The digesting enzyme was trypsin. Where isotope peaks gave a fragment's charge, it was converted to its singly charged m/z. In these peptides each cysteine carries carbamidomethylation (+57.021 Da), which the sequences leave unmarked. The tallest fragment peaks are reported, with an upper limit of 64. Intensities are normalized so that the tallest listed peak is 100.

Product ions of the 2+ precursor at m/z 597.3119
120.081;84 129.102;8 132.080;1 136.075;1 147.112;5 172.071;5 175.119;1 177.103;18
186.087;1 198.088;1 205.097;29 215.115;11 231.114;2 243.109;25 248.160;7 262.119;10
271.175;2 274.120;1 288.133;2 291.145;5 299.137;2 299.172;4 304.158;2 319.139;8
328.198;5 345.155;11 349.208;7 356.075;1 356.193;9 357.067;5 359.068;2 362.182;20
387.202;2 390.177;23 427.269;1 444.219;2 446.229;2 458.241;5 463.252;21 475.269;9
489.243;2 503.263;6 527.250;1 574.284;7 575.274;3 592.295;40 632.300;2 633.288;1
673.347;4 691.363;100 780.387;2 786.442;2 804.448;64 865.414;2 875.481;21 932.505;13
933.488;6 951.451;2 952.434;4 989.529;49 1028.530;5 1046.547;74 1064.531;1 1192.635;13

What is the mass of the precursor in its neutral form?
The expression (m/z − 1.00728) × 2 evaluates to 1192.609 Da.

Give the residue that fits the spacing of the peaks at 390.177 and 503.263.
Peak-to-peak difference 113.086; matches leucine or isoleucine (L/I), residue mass 113.084.

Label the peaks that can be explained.
147.112 y1+ +K; 248.160 y2+ +T; 349.208 y3+ +T; 463.252 y4+ +N; 592.295 y5+ +E; 691.363 y6+ +V; 804.448 y7+ +I; 875.481 y8+ +A; 932.505 y9+ +G; 989.529 y10+ +G; 1046.547 y11+ +G; 205.097 b2+ +FG; 262.119 b3+ +G; 319.139 b4+ +G; 390.177 b5+ +A; 503.263 b6+ +I; 129.102 y1-H2O+; 446.229 y4-NH3+; 574.284 y5-H2O+; 575.274 y5-NH3+; 673.347 y6-H2O+; 786.442 y7-H2O+; 458.241 y9-NH3++; 1028.530 y11-H2O+; 177.103 a2+; 291.145 a4+; 362.182 a5+; 475.269 a6+; 172.071 internal-GGG; 186.087 internal-GGA; 243.109 internal-GGGA; 299.172 internal-GGAI; 120.081 imm. F

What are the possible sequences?
FGGGAIVENTTK [secure]

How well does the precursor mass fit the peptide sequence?
The theoretical m/z is 597.3117, which gives an error of +0.4 ppm.

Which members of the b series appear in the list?
b2, b3, b4, b5 and b6.